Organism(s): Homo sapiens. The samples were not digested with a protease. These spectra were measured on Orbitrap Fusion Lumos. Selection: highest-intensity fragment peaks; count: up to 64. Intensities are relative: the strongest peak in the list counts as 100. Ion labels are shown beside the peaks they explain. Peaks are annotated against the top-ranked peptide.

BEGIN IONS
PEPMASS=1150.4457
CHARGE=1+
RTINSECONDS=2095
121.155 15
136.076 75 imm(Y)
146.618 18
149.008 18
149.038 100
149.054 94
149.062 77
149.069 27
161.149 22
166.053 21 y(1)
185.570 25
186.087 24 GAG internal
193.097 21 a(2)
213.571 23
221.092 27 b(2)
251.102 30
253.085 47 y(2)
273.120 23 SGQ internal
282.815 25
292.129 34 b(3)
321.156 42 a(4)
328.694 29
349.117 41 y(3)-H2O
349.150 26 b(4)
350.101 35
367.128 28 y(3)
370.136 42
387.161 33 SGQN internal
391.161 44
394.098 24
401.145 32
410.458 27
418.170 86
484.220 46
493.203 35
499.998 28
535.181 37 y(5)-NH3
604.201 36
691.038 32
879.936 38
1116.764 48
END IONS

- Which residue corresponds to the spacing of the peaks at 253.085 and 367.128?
  A difference of 114.043 is observed; it matches asparagine (N), residue mass 114.043.

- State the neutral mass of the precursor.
  The value is 1149.438 Da, the product of (m/z − 1.00728) and 1.

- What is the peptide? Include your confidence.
  YGAGYSGQNSM[Oxidation]
Certainty: 99%

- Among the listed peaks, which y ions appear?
  y1, y2 and y3.

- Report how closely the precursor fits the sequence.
  m/z (calc) = 1150.4470; error = -1.1 ppm.